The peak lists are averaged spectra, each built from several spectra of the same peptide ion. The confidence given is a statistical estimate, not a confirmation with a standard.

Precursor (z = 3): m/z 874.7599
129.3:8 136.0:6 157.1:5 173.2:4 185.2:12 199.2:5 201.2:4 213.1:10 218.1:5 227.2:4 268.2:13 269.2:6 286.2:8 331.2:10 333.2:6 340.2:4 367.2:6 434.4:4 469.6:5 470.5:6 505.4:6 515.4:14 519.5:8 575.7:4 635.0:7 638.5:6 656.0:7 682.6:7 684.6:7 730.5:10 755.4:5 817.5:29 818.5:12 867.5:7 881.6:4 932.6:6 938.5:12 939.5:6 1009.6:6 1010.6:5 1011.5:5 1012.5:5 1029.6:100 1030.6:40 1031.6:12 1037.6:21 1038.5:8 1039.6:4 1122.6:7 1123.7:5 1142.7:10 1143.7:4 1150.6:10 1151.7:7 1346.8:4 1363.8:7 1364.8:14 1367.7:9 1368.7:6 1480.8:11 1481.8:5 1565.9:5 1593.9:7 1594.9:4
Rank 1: MYRDTAEAVIC[Carbamidomethyl]GLIPDSPQATASR (prob. 0.99)
Elemental formula: C110H180N32O38S2
Calculated mass: 2621.2578 Da
Ion assignments:
mz,ion
1029.6,y10
1030.6,y10 isotope
817.5,y8
1037.6,b9
515.4,y10^2
938.5,b8
818.5,y8 isotope
1480.8,b13
730.5,y7
1150.6,b10
1142.7,y11
1367.7,b12
519.5,b9^2
1038.5,b9 isotope
867.5,b7
656.0,b11^2
1122.6,a10
684.6,b12^2
1151.7,b10 isotope
1593.9,b14
932.6,y9
1009.6,a9
1368.7,b12 isotope
333.2,y3
505.4,y5
939.5,b8 isotope
157.1,y1-18
1481.8,b13 isotope
1594.9,b14 isotope
1143.7,y11 isotope

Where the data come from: The origin of the sample is Zea mays. Fragmentation was done with HCD. Fragment tolerance: 0.5 m/z.